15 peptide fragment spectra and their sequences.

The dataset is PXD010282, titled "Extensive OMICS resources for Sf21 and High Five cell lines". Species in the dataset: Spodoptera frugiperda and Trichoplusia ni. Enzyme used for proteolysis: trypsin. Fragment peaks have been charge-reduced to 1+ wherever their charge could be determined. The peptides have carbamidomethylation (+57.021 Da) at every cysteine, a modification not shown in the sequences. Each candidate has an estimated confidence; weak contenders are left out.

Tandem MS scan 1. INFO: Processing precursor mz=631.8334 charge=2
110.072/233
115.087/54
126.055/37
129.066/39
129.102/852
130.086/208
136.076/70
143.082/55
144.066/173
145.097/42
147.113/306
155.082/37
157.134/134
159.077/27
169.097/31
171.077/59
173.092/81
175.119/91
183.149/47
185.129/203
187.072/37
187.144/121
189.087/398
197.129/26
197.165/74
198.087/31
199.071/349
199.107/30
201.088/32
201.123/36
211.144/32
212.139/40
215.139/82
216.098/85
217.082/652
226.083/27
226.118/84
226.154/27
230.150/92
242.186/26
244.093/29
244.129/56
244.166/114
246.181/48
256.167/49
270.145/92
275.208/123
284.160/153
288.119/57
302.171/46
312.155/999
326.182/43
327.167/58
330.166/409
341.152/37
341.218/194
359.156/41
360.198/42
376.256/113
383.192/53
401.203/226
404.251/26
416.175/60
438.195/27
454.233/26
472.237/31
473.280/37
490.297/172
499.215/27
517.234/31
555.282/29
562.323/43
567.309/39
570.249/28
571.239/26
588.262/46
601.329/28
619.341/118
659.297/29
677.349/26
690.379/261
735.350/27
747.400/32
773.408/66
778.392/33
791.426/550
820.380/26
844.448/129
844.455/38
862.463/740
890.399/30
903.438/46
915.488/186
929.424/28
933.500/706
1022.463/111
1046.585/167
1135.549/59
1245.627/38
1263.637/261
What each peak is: 115.087 [internal AA-CO]; 129.102 [y1-H2O]; 130.086 [y1-NH3]; 143.082 [internal AA]; 145.097 [internal AT-CO]; 147.113 [y1]; 155.082 [internal AT-H2O]; 157.134 [internal LA-CO]; 173.092 [internal AT]; 185.129 [internal LA]; 187.144 [internal TL-CO]; 189.087 [a2]; 197.129 [internal TL-H2O]; 198.087 [internal NT-H2O]; 199.071 [b2-H2O]; 201.088 [internal AE]; 212.139 [internal TK-H2O]; 215.139 [internal TL]; 216.098 [internal NT]; 217.082 [b2]; 226.083 [internal EN-H2O]; 226.118 [internal AAT-H2O]; 230.150 [internal TK]; 244.093 [internal EN]; 244.129 [internal AAT]; 256.167 [internal LAA]; 275.208 [y2]; 302.171 [a3]; 312.155 [b3-H2O]; 330.166 [b3]; 376.256 [y3]; 383.192 [b4-H2O]; 401.203 [b4]; 416.175 [internal TAEN]; 454.233 [b5-H2O]; 472.237 [b5]; 490.297 [y4]; 555.282 [b6-H2O]; 601.329 [y5-H2O]; 619.341 [y5]; 690.379 [y6]; 773.408 [y7-H2O]; 791.426 [y7]; 844.455 [y8-H2O]; 862.463 [y8]; 915.488 [y9-H2O]; 933.500 [y9]; 1046.585 [y10]
Top hit: DTLAATAENTKK
Est. probability: 99%
Other contenders: none found

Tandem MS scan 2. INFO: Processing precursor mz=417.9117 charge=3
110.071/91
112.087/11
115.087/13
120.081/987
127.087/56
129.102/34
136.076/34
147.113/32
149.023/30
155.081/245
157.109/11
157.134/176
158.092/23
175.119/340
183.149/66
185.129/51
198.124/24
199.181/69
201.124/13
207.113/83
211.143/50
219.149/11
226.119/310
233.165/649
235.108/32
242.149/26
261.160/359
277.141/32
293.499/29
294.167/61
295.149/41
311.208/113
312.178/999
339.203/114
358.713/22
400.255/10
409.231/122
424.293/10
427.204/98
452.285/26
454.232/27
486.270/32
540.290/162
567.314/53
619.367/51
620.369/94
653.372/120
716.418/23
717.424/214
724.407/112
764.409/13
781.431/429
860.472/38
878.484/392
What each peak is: 110.071 [imm(H)]; 112.087 [imm(R-NH3)]; 120.081 [imm(F)]; 127.087 [internal PG-CO]; 155.081 [internal PG]; 157.109 [y1-H2O]; 157.134 [internal AL-CO]; 158.092 [y1-NH3]; 175.119 [y1]; 183.149 [internal IP-CO]; 185.129 [internal AL]; 211.143 [internal IP]; 226.119 [internal PGA]; 233.165 [a2]; 242.149 [internal GAL]; 261.160 [b2]; 293.499 [y8^3]; 294.167 [y2-H2O]; 295.149 [y2-NH3]; 312.178 [y2]; 339.203 [internal IPGA]; 427.204 [y3]; 452.285 [internal PGALI]; 540.290 [y4]; 567.314 [internal PGALID]; 653.372 [y5]; 724.407 [y6]; 764.409 [y7-NH3]; 781.431 [y7]; 860.472 [y8-H2O]; 878.484 [y8]
Top hit: FLIPGALIDHR
Est. probability: 99%
Other contenders: none found

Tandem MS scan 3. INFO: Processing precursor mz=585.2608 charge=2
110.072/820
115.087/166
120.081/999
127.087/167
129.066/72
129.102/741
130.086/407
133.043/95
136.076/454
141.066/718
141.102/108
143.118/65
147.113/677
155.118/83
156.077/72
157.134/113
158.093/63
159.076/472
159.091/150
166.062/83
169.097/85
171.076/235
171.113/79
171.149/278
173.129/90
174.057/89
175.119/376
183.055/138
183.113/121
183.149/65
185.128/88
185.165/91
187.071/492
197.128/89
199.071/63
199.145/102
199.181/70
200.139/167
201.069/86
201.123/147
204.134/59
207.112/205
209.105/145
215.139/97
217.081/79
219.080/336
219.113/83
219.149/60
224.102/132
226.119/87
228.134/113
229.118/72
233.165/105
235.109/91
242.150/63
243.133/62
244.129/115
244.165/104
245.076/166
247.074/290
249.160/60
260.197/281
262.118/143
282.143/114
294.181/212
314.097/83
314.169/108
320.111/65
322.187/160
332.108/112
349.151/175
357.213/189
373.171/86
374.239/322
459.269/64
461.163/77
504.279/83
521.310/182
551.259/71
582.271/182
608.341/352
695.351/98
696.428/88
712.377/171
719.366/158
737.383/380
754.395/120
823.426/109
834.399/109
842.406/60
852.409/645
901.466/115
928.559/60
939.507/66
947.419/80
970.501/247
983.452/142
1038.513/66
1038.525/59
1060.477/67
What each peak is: 120.081 [imm(F)]; 129.102 [y1-H2O]; 130.086 [y1-NH3]; 147.113 [y1]; 159.076 [a2]; 187.071 [b2]; 260.197 [y2]; 314.097 [internal DES-H2O]; 332.108 [internal DES]; 349.151 [internal SFN]; 357.213 [y3-NH3]; 374.239 [y3]; 504.279 [y4-NH3]; 521.310 [y4]; 608.341 [y5]; 719.366 [y6-H2O]; 737.383 [y6]; 834.399 [y7-H2O]; 852.409 [y7]; 983.452 [y8]
Top hit: ADMDESFNLK
Est. probability: 99%
Other contenders: none found

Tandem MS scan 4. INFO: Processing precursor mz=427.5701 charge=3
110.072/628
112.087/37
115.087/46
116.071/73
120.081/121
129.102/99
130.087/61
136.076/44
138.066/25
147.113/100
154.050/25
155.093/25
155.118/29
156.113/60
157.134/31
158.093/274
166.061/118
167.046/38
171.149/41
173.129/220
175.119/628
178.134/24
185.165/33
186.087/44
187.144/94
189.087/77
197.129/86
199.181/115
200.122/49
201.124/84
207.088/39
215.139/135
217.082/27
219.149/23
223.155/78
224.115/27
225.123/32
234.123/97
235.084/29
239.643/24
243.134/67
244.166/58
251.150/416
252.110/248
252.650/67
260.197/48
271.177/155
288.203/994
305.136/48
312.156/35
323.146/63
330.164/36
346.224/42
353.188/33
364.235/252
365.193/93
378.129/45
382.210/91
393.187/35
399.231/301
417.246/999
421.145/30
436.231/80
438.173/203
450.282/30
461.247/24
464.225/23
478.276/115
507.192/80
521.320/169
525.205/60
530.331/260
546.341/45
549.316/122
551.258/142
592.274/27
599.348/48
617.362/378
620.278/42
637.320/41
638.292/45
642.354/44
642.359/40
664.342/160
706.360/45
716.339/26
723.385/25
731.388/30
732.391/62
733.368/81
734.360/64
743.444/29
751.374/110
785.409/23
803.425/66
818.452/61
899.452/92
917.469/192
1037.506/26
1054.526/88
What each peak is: 110.072 [imm(H)]; 112.087 [imm(R-NH3)]; 158.093 [y1-NH3]; 173.129 [internal SL-CO]; 175.119 [y1]; 186.087 [internal NA]; 199.181 [a2]; 200.122 [y3-H2O^2]; 201.124 [internal SL]; 215.139 [internal LE-CO]; 223.155 [internal LH-CO]; 224.115 [internal HN-CO]; 225.123 [internal LE-H2O]; 239.643 [b4^2]; 243.134 [internal LE]; 251.150 [internal LH]; 252.110 [internal HN]; 271.177 [y2-NH3]; 288.203 [y2]; 312.156 [internal SLE-H2O]; 323.146 [internal HNA]; 330.164 [internal SLE]; 346.224 [b3-H2O]; 364.235 [b3]; 365.193 [internal LHN]; 399.231 [y3-H2O]; 417.246 [y3]; 436.231 [internal LHNA]; 438.173 [internal HNAD]; 450.282 [a4]; 461.247 [b4-NH3]; 478.276 [b4]; 521.320 [a5]; 530.331 [y4]; 549.316 [b5]; 599.348 [y5-H2O]; 617.362 [y5]; 664.342 [b6]; 732.391 [y6]; 733.368 [b7-H2O]; 751.374 [b7]; 785.409 [y7-H2O]; 803.425 [y7]; 899.452 [y8-H2O]; 917.469 [y8]; 1037.506 [y9-NH3]; 1054.526 [y9]
Top hit: ILHNADSLELR
Est. probability: 99%
Other contenders: none found

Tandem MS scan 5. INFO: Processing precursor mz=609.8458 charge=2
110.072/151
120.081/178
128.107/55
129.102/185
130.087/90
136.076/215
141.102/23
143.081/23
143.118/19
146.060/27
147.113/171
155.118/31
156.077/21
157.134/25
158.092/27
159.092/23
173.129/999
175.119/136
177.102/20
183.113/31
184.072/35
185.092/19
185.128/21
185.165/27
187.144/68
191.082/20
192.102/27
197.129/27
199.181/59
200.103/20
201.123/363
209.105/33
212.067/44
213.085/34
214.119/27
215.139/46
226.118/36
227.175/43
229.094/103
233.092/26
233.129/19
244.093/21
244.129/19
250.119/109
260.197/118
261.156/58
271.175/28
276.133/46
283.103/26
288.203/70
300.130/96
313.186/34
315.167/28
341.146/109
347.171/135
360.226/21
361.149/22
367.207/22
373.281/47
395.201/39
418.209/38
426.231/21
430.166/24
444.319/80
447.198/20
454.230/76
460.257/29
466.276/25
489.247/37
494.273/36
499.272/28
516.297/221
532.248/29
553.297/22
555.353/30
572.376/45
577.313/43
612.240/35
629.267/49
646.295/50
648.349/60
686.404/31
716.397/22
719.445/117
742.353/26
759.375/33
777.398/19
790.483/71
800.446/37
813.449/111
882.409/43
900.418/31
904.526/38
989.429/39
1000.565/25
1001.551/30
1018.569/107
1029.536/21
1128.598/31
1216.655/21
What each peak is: 120.081 [imm(F)]; 129.102 [y1-H2O]; 130.087 [y1-NH3]; 147.113 [y1]; 173.129 [a2]; 183.113 [b2-H2O]; 201.123 [b2]; 260.197 [y2]; 300.130 [internal NNA]; 313.186 [internal QAI]; 315.167 [b3]; 347.171 [internal AFQ]; 360.226 [y6^2]; 373.281 [y3]; 418.209 [internal AFQA]; 444.319 [y4]; 447.198 [internal NNAF]; 460.257 [internal FQAI]; 555.353 [y5-NH3]; 572.376 [y5]; 719.445 [y6]; 790.483 [y7]; 904.526 [y8]; 1001.551 [y9-NH3]; 1018.569 [y9]
Top hit: TVNNAFQAILK
Est. probability: 99%
Other contenders: none found

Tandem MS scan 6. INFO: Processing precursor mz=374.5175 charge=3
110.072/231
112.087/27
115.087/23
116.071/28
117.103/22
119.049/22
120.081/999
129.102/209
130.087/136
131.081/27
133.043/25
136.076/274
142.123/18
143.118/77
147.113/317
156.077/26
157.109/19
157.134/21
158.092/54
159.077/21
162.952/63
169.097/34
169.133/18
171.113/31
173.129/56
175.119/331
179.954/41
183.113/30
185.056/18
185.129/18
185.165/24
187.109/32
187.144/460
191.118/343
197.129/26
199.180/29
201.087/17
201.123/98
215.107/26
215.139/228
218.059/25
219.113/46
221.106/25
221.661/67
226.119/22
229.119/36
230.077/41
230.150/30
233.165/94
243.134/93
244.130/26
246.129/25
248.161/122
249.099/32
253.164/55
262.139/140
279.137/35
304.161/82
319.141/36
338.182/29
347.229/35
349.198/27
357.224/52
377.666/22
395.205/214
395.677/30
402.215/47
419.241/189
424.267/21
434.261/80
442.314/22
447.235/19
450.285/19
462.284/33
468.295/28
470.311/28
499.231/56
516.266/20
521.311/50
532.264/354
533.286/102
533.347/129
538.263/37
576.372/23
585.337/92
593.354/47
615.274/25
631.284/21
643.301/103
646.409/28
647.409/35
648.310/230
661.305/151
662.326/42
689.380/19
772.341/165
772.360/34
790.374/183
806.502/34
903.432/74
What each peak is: 110.072 [imm(H)]; 112.087 [imm(R-NH3)]; 120.081 [imm(F)]; 136.076 [imm(Y)]; 157.109 [y1-H2O]; 158.092 [y1-NH3]; 175.119 [y1]; 191.118 [a2]; 215.139 [internal LE-CO]; 219.113 [b2]; 243.134 [internal LE]; 338.182 [y2]; 395.205 [y3]; 395.677 [y6^2]; 532.264 [y4]; 643.301 [y5-H2O]; 661.305 [y5]; 772.341 [y6-H2O]; 903.432 [y7]
Top hit: AFLEEHGYR
Est. probability: 99%
Other contenders: none found

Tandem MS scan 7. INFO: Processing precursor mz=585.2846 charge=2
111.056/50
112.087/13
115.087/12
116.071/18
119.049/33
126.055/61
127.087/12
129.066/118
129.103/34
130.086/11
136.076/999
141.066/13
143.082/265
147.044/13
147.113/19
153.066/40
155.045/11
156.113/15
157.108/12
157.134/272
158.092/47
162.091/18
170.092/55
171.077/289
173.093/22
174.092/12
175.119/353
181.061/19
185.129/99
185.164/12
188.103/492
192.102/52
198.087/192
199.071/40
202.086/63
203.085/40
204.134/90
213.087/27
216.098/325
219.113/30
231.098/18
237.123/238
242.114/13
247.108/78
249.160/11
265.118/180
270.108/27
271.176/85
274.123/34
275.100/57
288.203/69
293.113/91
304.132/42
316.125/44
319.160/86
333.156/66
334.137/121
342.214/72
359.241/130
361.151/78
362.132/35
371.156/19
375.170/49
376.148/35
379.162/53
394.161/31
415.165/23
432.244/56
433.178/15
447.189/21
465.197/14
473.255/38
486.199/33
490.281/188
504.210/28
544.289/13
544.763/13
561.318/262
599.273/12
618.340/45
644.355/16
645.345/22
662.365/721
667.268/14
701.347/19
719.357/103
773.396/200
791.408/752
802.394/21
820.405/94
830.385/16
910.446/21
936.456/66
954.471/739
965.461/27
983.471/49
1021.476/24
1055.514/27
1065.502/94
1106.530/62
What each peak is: 112.087 [imm(R-NH3)]; 136.076 [imm(Y)]; 157.108 [y1-H2O]; 157.134 [internal AI-CO]; 158.092 [y1-NH3]; 173.093 [internal TA]; 175.119 [y1]; 185.129 [internal AI]; 188.103 [a2]; 198.087 [b2-H2O]; 199.071 [b2-NH3]; 203.085 [internal AM]; 213.087 [internal ET-H2O]; 216.098 [b2]; 231.098 [internal ET]; 237.123 [internal TY-CO]; 247.108 [internal TY-H2O]; 265.118 [internal TY]; 271.176 [y2-NH3]; 274.123 [internal AMA]; 288.203 [y2]; 293.113 [internal YE]; 304.132 [internal TAM]; 342.214 [y3-NH3]; 359.241 [y3]; 361.151 [b3-H2O]; 362.132 [b3-NH3]; 375.170 [internal TAMA]; 376.148 [internal TYE-H2O]; 379.162 [b3]; 394.161 [internal TYE]; 433.178 [internal ETAM]; 465.197 [internal YETA]; 473.255 [y4-NH3]; 490.281 [y4]; 544.289 [y5-NH3]; 561.318 [y5]; 644.355 [y6-H2O]; 645.345 [y6-NH3]; 662.365 [y6]; 773.396 [y7-H2O]; 791.408 [y7]; 936.456 [y8-H2O]; 954.471 [y8]; 1055.514 [y9]
Top hit: NTYETAMAIR
Est. probability: 99%
Other contenders: none found

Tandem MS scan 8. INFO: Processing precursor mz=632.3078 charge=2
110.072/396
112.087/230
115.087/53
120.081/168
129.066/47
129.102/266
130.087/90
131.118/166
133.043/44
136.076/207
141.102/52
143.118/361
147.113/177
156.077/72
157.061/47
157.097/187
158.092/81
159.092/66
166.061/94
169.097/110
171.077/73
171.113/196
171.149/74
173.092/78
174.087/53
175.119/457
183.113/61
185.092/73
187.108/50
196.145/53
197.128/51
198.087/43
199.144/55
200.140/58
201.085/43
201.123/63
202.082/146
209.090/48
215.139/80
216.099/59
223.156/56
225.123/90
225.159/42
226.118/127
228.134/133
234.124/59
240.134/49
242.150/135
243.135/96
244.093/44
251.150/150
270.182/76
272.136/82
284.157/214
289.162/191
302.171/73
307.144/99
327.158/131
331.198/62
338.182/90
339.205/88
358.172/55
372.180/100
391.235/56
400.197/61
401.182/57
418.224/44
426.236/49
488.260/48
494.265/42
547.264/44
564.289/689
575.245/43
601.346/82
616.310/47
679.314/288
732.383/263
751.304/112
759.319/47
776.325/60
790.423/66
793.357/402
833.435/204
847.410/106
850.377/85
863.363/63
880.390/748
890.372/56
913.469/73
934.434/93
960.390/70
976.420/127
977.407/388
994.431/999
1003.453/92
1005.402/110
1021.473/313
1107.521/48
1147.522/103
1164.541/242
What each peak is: 112.087 [imm(R-NH3)]; 120.081 [imm(F)]; 129.102 [a2]; 143.118 [internal GI-CO]; 157.097 [b2]; 158.092 [y1-NH3]; 171.113 [internal GI]; 174.087 [internal NS-CO]; 175.119 [y1]; 200.140 [internal IN-CO]; 202.082 [internal NS]; 228.134 [internal IN]; 270.182 [b3]; 272.136 [y2-NH3]; 289.162 [y2]; 400.197 [y3-NH3]; 547.264 [y4-NH3]; 564.289 [y4]; 679.314 [y5]; 776.325 [y6-NH3]; 793.357 [y6]; 863.363 [y7-NH3]; 880.390 [y7]; 976.420 [y8-H2O]; 977.407 [y8-NH3]; 994.431 [y8]; 1107.521 [y9]; 1147.522 [y10-NH3]; 1164.541 [y10]
Top hit: VGINSNDFQNR
Est. probability: 99%
Other contenders: none found

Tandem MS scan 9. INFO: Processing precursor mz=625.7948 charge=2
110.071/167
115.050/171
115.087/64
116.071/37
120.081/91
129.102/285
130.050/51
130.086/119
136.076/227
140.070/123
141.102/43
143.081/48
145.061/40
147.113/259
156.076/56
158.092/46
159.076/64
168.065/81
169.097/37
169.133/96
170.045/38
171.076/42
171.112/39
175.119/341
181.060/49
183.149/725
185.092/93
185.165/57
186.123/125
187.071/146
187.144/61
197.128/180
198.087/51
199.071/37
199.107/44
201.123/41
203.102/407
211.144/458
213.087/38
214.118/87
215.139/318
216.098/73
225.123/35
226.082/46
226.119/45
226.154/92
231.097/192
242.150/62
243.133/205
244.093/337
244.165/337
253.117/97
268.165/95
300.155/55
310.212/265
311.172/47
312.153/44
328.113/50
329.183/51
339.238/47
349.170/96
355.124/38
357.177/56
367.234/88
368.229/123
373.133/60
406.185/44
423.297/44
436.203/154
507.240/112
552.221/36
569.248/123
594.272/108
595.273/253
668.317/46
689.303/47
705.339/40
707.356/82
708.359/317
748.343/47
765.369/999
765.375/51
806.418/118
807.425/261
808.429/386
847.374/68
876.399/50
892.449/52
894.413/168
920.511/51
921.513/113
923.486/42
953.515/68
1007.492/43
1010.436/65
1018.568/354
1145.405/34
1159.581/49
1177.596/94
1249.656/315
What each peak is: 115.050 [b2]; 136.076 [imm(Y)]; 158.092 [y1-NH3]; 175.119 [y1]; 216.098 [a3]; 226.082 [b3-H2O]; 244.093 [b3]; 300.155 [internal GEL]; 329.183 [a4]; 357.177 [b4]; 406.185 [y3]; 552.221 [y4-NH3]; 569.248 [y4]; 668.317 [y5]; 748.343 [y6-NH3]; 765.369 [y6]; 876.399 [y7-H2O]; 894.413 [y7]; 1007.492 [y8]
Top hit: GGELEPVYCAR
Est. probability: 99%
Other contenders: none found

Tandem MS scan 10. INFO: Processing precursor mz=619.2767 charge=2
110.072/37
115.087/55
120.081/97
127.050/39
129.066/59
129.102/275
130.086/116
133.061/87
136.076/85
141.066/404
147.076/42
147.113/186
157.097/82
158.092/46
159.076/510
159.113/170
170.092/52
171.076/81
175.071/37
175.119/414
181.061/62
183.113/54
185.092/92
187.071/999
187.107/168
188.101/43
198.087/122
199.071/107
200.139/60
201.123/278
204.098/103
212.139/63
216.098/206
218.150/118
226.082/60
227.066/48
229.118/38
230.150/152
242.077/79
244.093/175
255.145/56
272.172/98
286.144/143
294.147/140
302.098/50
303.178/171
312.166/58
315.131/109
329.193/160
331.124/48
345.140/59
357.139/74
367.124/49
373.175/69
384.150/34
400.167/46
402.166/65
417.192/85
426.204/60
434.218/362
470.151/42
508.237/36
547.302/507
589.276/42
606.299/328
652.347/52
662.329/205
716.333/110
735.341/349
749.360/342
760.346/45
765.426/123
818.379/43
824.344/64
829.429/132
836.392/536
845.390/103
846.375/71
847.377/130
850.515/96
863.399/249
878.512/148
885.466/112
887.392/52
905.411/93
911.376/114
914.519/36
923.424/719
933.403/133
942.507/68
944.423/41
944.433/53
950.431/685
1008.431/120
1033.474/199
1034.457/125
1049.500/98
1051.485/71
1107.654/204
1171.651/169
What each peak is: 158.092 [y1-NH3]; 159.076 [a2]; 175.119 [y1]; 187.071 [b2]; 303.178 [y2]; 315.131 [b3]; 331.124 [internal DQS]; 384.150 [b4-H2O]; 402.166 [b4]; 417.192 [y3-NH3]; 434.218 [y3]; 547.302 [y4]; 662.329 [y5]; 749.360 [y6]; 818.379 [y7-H2O]; 836.392 [y7]; 905.411 [y8-H2O]; 923.424 [y8]; 1033.474 [y9-H2O]; 1034.457 [y9-NH3]; 1051.485 [y9]
Top hit: ADQSSSDIMQR
Est. probability: 99%
Other contenders: none found

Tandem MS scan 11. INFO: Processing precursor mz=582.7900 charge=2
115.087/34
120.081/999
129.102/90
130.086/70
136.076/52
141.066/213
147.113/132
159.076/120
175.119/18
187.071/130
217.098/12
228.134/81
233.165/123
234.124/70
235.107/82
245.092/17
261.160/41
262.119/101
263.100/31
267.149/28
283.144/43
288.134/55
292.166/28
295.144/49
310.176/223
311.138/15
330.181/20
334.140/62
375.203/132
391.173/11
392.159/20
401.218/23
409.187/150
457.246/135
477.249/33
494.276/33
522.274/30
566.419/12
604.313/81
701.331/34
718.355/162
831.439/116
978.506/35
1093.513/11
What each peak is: 120.081 [imm(F)]; 129.102 [y1-H2O]; 130.086 [y1-NH3]; 136.076 [imm(Y)]; 147.113 [y1]; 159.076 [a2]; 187.071 [b2]; 228.134 [internal LN]; 233.165 [internal FL-CO]; 234.124 [internal NF-CO]; 261.160 [internal FL]; 262.119 [internal NF]; 267.149 [internal FF-CO]; 283.144 [internal FY-CO]; 292.166 [y2-H2O]; 295.144 [internal FF]; 310.176 [y2]; 311.138 [internal FY]; 334.140 [b3]; 375.203 [internal FLN]; 409.187 [internal NFF]; 457.246 [y3]; 522.274 [internal FLNF]; 604.313 [y4]; 701.331 [y5-NH3]; 718.355 [y5]; 831.439 [y6]; 978.506 [y7]
Top hit: ADFLNFFYK
Est. probability: 99%
Other contenders: none found

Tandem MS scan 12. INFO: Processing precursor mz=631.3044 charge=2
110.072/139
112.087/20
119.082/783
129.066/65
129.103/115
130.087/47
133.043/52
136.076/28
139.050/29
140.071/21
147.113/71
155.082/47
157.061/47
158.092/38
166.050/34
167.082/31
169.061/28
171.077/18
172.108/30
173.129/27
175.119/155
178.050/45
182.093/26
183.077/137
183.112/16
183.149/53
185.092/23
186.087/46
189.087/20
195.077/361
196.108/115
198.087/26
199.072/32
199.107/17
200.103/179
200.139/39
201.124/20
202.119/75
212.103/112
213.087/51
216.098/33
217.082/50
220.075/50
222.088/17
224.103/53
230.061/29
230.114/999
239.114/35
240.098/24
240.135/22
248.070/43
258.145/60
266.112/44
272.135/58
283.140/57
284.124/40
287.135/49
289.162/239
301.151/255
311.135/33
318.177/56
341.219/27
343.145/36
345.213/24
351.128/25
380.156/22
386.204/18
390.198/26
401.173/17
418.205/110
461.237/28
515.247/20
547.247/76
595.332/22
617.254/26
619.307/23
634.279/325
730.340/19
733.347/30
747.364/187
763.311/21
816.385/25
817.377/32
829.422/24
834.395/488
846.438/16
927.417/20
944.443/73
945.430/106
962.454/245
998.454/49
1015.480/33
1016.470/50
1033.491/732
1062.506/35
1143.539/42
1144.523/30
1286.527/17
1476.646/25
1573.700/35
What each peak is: 129.103 [y1-H2O]; 130.087 [y1-NH3]; 147.113 [y1]; 172.108 [a2]; 182.093 [b2-H2O]; 183.077 [b2-NH3]; 200.103 [b2]; 258.145 [y2-H2O]; 287.135 [b3]; 301.151 [y6-H2O^2]; 390.198 [y3]; 461.237 [y4]; 515.247 [y5-NH3]; 619.307 [y6]; 730.340 [b7]; 733.347 [y7]; 846.438 [y8]; 1062.506 [y10]
Top hit: AQSELNSAANEK
Est. probability: 90%
Other contenders: none found

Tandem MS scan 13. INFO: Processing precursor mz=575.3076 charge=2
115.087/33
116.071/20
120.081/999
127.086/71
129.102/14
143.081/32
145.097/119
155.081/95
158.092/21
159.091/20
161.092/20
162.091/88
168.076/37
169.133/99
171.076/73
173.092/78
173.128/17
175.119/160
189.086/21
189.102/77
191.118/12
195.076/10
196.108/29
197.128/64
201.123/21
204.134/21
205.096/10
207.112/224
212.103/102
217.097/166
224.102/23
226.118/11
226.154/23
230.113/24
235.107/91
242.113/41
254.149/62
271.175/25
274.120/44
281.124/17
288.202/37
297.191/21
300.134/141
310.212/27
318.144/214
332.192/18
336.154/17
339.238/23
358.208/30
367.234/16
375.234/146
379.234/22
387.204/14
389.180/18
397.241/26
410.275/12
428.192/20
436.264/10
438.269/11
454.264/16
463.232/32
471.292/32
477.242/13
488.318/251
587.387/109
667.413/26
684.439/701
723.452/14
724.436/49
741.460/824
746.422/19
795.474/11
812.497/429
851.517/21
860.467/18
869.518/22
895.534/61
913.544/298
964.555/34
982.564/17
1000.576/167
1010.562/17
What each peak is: 115.087 [a2]; 120.081 [imm(F)]; 129.102 [y1-H2O]; 143.081 [b2]; 204.134 [y2]; 332.192 [y3]; 463.232 [y4]; 746.422 [y7]; 860.467 [y8]
Top hit: AAFNGLLMQGK
Est. probability: 99%
Other contenders: none found

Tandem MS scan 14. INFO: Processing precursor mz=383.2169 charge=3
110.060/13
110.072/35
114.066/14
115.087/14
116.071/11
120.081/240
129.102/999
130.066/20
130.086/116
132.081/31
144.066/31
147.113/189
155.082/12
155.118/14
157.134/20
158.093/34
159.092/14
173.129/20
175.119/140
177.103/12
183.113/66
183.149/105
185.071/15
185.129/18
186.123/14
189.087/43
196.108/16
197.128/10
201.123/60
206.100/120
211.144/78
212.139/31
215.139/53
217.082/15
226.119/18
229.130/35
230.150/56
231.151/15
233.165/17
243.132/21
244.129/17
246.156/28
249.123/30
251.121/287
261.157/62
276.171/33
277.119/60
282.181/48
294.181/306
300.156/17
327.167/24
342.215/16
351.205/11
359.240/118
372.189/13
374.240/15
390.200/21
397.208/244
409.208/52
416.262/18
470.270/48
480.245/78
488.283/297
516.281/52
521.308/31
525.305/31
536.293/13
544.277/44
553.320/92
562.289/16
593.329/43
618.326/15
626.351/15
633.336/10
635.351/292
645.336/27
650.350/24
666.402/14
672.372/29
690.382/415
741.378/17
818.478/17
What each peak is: 120.081 [imm(F)]; 129.102 [y1-H2O]; 130.086 [y1-NH3]; 147.113 [y1]; 201.123 [a2]; 276.171 [y2-H2O]; 282.181 [internal PLA]; 294.181 [y2]; 300.156 [internal LAD]; 397.208 [internal PLAD]; 409.208 [y3]; 480.245 [y4]; 544.277 [internal PLADF]; 593.329 [y5]; 672.372 [y6-H2O]; 690.382 [y6]; 818.478 [y7]
Top hit: LDTKPLADFK
Est. probability: 98%
Other contenders: none found

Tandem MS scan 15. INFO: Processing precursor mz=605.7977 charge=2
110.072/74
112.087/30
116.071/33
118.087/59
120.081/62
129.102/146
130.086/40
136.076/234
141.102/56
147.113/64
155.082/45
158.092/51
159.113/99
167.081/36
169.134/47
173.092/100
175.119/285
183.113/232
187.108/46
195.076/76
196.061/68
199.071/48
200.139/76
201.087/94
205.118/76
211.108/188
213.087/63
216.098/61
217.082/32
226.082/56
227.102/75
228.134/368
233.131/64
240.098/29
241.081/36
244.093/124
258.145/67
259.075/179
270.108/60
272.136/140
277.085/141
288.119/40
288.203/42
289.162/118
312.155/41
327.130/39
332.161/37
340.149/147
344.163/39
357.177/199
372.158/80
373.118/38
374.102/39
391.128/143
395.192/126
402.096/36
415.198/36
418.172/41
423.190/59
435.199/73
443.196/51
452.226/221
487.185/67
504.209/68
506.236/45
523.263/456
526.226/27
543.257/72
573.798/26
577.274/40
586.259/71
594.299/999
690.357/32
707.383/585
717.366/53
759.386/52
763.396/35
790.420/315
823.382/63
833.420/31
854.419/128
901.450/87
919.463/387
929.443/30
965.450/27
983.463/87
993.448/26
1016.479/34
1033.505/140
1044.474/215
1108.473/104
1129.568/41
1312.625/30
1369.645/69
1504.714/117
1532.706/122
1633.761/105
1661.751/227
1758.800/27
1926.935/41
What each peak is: 112.087 [imm(R-NH3)]; 136.076 [imm(Y)]; 158.092 [y1-NH3]; 175.119 [y1]; 200.139 [a2]; 211.108 [b2-NH3]; 216.098 [internal NE-CO]; 226.082 [internal NE-H2O]; 228.134 [b2]; 244.093 [internal NE]; 259.075 [internal EM[Oxidation]-H2O]; 272.136 [y2-NH3]; 277.085 [internal EM[Oxidation]]; 289.162 [y2]; 332.161 [internal M[Oxidation]IA]; 340.149 [b3-NH3]; 357.177 [b3]; 373.118 [internal NEM[Oxidation]-H2O]; 391.128 [internal NEM[Oxidation]]; 435.199 [y3-NH3]; 452.226 [y3]; 487.185 [b4-NH3]; 504.209 [b4]; 506.236 [y4-NH3]; 523.263 [y4]; 573.798 [parent-CH4SO^2]; 577.274 [y5-NH3]; 594.299 [y5]; 690.357 [y6-NH3]; 707.383 [y6]; 790.420 [y7-CH4SO]; 854.419 [y7]; 919.463 [y8-CH4SO]; 965.450 [y8-H2O]; 983.463 [y8]; 1033.505 [y9-CH4SO]
Top hit: LNEM[Oxidation]IAAYNR
Est. probability: 99%
Other contenders: none found